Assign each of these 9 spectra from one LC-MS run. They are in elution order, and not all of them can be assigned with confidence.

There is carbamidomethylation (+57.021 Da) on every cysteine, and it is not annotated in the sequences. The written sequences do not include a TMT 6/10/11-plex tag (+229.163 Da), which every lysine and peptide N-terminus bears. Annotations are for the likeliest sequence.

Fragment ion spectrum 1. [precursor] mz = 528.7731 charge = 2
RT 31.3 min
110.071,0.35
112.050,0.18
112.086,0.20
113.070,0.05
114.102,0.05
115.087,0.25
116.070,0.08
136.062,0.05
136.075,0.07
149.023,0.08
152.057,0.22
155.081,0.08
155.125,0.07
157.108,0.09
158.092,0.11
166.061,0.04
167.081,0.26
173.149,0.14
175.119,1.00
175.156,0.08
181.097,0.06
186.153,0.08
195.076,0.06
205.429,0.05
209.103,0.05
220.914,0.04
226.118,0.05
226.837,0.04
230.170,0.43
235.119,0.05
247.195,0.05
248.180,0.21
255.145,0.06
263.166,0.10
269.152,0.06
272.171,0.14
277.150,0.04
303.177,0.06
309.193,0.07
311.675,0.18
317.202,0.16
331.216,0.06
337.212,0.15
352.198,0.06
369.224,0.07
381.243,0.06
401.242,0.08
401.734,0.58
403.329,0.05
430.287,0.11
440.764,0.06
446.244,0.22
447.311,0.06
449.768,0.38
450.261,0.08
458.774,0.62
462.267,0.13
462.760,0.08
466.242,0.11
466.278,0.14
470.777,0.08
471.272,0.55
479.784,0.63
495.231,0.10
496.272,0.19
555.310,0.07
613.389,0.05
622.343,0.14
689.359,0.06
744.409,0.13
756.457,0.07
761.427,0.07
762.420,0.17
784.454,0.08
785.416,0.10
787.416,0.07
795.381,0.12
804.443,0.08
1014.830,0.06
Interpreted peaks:
175.119: y1 +R
331.216: b1 +T
462.267: b2 +M
795.381: b5 +M[+15.9949]SV
157.108: y1-18
158.092: y1-17
112.086: imm R-17
230.170: cleaved tag
Putative peptide: TMM[+15.9949]SVSR (35%) / TM[+15.9949]MSVSR (5%)
The fragments leave the site open.
Measured neutral mass: 1055.532 Da

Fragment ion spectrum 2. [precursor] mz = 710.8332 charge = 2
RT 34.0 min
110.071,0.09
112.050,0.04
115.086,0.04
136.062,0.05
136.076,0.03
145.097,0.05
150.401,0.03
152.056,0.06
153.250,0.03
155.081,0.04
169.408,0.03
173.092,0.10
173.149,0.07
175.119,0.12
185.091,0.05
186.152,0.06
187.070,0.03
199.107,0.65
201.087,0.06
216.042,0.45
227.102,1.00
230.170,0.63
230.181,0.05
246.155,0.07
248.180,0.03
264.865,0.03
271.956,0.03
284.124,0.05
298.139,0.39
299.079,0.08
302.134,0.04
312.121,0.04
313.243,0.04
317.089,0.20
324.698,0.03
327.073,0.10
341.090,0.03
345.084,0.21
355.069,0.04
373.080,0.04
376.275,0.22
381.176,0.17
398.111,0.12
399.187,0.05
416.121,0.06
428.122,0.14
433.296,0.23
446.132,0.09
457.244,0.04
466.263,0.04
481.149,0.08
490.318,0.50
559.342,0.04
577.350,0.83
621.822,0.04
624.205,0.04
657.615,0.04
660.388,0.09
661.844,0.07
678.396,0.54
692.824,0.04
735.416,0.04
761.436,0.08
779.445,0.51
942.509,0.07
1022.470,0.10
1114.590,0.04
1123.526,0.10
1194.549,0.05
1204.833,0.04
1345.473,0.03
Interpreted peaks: no ion series assigned
Putative peptide: no reliable match
Measured neutral mass: 1419.652 Da

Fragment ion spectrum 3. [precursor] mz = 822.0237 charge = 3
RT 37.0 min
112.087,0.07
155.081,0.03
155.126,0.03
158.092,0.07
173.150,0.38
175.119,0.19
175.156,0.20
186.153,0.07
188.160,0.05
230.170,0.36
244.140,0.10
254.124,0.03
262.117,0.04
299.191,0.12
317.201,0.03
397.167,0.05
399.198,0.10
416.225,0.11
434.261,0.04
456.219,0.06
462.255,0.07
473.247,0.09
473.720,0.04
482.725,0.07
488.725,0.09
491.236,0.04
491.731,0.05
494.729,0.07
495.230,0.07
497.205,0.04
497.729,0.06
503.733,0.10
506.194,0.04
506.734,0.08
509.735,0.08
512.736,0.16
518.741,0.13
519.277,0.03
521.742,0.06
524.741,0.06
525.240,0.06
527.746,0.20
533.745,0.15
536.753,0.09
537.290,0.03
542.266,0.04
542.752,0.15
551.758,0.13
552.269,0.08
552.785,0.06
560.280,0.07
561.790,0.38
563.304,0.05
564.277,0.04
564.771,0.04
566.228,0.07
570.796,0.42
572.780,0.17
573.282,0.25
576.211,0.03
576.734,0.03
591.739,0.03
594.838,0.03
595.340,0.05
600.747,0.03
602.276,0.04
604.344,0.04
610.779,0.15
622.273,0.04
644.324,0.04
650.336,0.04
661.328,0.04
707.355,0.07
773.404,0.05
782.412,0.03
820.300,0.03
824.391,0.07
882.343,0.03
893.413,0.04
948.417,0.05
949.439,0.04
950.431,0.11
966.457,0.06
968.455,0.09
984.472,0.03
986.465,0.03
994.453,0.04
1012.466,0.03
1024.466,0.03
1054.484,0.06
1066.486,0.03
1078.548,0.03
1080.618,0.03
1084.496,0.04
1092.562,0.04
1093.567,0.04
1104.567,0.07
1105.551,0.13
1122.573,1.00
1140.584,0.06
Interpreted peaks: no ion series assigned
Putative peptide: unidentified
Measured neutral mass: 2463.049 Da

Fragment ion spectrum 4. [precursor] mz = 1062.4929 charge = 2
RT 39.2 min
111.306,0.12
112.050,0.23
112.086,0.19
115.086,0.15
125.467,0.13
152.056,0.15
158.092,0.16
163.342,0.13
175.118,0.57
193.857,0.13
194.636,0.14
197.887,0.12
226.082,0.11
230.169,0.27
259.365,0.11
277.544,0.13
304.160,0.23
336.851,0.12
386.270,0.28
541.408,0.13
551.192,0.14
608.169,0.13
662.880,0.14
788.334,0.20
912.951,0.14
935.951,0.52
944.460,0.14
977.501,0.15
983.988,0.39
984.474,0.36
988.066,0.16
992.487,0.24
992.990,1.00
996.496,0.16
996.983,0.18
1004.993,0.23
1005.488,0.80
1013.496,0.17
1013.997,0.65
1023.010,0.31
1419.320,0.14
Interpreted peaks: no ion series assigned
Putative peptide: no reliable match
Measured neutral mass: 2122.971 Da

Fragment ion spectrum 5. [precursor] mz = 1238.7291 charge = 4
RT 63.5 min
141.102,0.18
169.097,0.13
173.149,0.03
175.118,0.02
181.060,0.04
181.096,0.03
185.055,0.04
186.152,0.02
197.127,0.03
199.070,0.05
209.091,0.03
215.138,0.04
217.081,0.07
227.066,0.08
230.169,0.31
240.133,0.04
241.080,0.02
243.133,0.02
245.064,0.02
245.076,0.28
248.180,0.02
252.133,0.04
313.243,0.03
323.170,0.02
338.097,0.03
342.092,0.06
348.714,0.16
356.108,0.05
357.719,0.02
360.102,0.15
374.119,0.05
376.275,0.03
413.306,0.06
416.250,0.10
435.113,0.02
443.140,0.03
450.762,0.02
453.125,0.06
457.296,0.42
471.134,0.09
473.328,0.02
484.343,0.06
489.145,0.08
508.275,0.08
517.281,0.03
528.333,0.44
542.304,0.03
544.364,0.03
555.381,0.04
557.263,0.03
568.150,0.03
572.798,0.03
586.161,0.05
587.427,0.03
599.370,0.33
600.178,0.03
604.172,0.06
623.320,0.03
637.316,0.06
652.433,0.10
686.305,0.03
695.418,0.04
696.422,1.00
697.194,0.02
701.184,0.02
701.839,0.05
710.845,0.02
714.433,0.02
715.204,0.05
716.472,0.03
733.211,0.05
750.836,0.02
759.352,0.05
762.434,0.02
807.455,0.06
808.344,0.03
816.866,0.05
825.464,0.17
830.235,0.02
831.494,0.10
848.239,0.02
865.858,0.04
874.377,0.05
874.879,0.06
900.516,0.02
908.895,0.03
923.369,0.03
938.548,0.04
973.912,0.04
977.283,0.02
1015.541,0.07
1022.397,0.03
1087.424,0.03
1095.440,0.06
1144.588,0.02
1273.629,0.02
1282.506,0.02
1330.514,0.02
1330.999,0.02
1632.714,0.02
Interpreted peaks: no ion series assigned
Putative peptide: no peptide assigned
Measured neutral mass: 4950.887 Da

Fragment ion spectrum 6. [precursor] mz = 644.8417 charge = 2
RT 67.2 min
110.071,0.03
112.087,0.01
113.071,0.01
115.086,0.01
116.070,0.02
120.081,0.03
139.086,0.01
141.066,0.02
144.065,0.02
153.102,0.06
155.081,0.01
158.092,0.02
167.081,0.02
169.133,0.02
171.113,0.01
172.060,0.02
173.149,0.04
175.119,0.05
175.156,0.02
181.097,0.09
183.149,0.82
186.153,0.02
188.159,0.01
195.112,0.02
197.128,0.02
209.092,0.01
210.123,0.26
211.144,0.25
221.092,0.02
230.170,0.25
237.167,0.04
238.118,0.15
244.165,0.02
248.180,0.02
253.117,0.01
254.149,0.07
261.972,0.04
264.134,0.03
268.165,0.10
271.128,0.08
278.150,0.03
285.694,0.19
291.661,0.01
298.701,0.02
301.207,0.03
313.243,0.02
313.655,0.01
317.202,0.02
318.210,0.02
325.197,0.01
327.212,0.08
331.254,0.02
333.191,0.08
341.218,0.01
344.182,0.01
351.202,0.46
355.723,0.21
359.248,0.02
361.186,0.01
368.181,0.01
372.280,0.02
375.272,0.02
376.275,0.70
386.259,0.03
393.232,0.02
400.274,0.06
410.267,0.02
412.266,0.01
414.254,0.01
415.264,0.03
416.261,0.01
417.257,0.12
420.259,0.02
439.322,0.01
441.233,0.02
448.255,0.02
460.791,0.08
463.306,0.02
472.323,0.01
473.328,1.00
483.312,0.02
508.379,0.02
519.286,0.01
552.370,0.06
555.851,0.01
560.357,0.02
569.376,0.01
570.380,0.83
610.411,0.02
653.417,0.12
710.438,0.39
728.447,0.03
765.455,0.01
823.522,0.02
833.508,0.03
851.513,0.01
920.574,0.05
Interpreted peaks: no ion series assigned
Putative peptide: unidentified
Measured neutral mass: 1287.669 Da

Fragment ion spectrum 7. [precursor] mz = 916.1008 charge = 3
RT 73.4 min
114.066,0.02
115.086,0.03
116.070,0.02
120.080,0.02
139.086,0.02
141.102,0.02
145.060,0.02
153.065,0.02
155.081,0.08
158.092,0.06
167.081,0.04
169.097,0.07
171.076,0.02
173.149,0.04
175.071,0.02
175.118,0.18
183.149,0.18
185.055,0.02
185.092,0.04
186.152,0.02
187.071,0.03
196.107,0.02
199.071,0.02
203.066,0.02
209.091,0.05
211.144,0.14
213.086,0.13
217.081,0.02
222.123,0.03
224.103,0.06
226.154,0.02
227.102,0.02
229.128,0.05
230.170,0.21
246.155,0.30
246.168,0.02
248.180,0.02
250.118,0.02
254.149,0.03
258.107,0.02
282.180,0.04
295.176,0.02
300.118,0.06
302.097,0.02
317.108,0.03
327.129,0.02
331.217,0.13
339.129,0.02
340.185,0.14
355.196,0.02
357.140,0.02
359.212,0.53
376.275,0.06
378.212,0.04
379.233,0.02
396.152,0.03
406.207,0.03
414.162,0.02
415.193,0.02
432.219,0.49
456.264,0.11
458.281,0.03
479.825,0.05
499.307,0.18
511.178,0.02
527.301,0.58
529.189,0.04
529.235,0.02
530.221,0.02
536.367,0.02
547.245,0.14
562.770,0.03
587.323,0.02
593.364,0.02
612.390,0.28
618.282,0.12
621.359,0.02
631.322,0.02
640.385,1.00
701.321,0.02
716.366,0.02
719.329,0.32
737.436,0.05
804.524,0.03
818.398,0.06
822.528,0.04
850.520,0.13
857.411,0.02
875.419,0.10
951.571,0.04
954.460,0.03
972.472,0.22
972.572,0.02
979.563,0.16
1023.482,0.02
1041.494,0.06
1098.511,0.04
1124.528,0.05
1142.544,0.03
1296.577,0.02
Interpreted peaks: no ion series assigned
Putative peptide: no reliable match
Measured neutral mass: 2745.281 Da

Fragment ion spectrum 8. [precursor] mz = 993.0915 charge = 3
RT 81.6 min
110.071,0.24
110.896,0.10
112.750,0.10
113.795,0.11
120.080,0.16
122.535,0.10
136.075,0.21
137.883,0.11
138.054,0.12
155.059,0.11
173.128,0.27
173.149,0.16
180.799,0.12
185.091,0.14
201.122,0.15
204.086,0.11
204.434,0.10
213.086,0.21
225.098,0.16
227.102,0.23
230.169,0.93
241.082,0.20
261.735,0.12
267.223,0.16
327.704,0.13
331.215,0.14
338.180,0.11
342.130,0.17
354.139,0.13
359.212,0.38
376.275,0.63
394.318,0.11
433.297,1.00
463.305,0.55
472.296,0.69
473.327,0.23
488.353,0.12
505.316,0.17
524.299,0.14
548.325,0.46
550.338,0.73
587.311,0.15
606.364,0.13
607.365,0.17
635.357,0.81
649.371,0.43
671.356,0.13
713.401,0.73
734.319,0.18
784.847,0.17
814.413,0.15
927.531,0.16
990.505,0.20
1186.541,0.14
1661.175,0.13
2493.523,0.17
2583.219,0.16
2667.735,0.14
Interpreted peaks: no ion series assigned
Putative peptide: unidentified
Measured neutral mass: 2976.253 Da

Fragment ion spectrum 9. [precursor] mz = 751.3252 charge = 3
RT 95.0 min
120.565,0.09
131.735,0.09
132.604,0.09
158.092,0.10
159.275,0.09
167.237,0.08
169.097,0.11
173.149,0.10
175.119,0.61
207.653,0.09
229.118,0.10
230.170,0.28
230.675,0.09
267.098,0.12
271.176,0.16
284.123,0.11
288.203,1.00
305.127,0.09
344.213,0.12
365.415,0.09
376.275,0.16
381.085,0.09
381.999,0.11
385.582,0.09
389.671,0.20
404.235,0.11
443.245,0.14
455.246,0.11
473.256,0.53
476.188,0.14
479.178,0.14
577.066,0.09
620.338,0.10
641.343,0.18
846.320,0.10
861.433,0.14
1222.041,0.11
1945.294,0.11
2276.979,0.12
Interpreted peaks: no ion series assigned
Putative peptide: no reliable match
Measured neutral mass: 2250.954 Da

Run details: This one is from Homo sapiens. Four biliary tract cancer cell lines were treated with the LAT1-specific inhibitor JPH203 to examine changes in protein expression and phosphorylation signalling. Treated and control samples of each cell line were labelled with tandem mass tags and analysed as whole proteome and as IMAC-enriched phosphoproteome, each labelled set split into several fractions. The sample: strain: HuCCT1; material: biliary tract cancer cells; extract: IMAC phosphopeptide enrichment. Digestion protease: trypsin. The peptides were measured on Q Exactive.